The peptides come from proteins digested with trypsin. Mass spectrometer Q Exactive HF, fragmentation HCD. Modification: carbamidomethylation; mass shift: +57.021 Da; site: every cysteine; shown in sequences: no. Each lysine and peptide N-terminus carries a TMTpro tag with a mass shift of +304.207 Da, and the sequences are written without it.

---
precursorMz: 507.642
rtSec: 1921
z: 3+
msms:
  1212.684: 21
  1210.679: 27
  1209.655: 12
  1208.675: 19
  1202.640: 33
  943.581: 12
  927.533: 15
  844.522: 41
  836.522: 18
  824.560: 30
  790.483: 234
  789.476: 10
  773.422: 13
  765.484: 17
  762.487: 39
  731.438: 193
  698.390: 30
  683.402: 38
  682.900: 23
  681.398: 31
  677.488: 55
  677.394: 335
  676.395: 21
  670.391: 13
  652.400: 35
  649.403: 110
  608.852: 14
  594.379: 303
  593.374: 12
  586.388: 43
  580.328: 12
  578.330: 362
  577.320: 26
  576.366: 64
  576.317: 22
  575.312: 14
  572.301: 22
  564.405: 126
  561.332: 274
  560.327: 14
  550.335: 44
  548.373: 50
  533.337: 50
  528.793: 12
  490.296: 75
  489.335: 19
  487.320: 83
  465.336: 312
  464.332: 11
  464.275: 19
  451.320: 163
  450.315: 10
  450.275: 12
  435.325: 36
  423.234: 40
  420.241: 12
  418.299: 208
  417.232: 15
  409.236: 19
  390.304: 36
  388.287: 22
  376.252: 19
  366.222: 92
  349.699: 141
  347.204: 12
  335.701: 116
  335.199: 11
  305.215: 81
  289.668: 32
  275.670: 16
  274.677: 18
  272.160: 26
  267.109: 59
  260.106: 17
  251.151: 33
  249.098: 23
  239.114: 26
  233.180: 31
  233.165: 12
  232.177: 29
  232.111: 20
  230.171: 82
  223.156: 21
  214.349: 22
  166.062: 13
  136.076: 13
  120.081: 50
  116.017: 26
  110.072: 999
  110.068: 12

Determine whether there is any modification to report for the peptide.
Affirmative: methylation on E6.

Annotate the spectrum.
imm. H (110.072), b2 (578.330), b3 (677.394), y2 (594.379), b4 (790.483), b1 (418.299), y3 (731.438), y1 (451.320), a3 (649.403), y3^2+ (366.222), cleaved tag (305.215), y2-H2O (576.366), a2 (550.335), y4 (844.522), a4 (762.487), a1 (390.304), internal LH (251.151), internal LH-CO (223.156), internal CV-CO (232.111), b5^2+ (464.275), internal CV (260.106), b5 (927.533)

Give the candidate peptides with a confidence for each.
LCVLHE(+14.02)K
Certainty: 90%

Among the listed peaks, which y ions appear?
y1, y2, y3 and y4.

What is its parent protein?
Albumin (ALB, P02768), residues 484 to 490; number of other genes with the same peptide: 1.

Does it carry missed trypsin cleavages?
There are none.

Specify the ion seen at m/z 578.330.
The ion b2 accounts for m/z 578.330: the first 2 residues (LC), charge 1+.